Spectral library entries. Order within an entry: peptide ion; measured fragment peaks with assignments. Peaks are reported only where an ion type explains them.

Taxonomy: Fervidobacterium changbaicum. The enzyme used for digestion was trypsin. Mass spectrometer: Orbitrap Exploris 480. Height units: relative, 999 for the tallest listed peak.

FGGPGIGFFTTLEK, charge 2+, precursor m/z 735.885
{120.081, 551} <immonium F>
{127.087, 121} <int. GP-CO>
{129.102, 151} <y1-H2O>
{130.086, 60} <y1-NH3>
{147.113, 124} <y1>
{155.082, 337} <int. GP>
{177.101, 42} <a2>
{205.097, 117} <b2>
{212.102, 173} <int. GGP>
{258.145, 121} <y2-H2O>
{262.119, 73} <b3>
{268.166, 100} <int. PGI>
{269.124, 162} <int. GGPG>
{276.155, 118} <y2>
{325.185, 46} <int. GPGI>
{388.197, 70} <a5>
{389.240, 140} <y3>
{416.191, 130} <b5>
{490.287, 117} <y4>
{501.282, 223} <a6>
{529.277, 40} <b6>
{548.289, 41} <y10-NH3++>
{591.333, 142} <y5>
{605.333, 204} <y11++>
{738.404, 176} <y6>
{885.464, 153} <y7>
{924.480, 50} <y8-H2O>
{942.491, 999} <y8>
{1055.576, 151} <y9>
{1112.597, 245} <y10>
Conf.: 99%

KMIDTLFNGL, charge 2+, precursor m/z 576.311
{120.080, 999} <immonium F>
{132.102, 210} <y1>
{189.123, 314} <y2>
{285.154, 64} <y3-H2O>
{286.139, 76} <y3-NH3>
{303.166, 57} <y3>
{312.155, 78} <int. IDT-H2O>
{319.138, 64} <int. FNG>
{330.166, 150} <int. IDT>
{373.225, 143} <b3>
{432.222, 61} <y4-H2O>
{433.207, 64} <y4-NH3>
{488.251, 109} <b4>
{571.294, 48} <b5-H2O>
{589.300, 162} <b5>
{674.391, 77} <a6>
{684.372, 103} <b6-H2O>
{702.384, 300} <b6>
{849.454, 136} <b7>
Conf.: 99%

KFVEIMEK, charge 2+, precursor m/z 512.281
{120.081, 87} <immonium F>
{129.102, 999} <y1-H2O>
{130.086, 174} <y1-NH3>
{147.113, 244} <y1>
{258.143, 59} <y2-H2O>
{276.154, 60} <y2>
{407.197, 118} <y3>
{503.771, 26} <parent-NH3++>
{520.280, 67} <y4>
{617.366, 25} <b5>
{649.323, 85} <y5>
{748.390, 160} <y6>
{895.459, 178} <y7>
Conf.: 99%

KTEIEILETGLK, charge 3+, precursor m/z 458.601
{129.102, 918} <y1-H2O>
{130.086, 242} <y1-NH3>
{147.113, 529} <y1>
{201.124, 495} <y4-NH3++>
{260.197, 221} <y2>
{270.107, 142} <int. ETG-H2O>
{288.120, 181} <int. ETG>
{317.220, 383} <y3>
{341.183, 181} <b3-H2O>
{344.179, 176} <int. TEI>
{401.201, 158} <int. LETG>
{418.265, 594} <y4>
{444.278, 147} <a4>
{472.277, 404} <b4>
{529.299, 417} <b9++>
{547.308, 999} <y5>
{583.306, 200} <b5-H2O>
{601.318, 799} <b5>
{660.390, 924} <y6>
{696.384, 161} <b6-H2O>
{714.401, 593} <b6>
{773.474, 173} <y7>
Conf.: 99%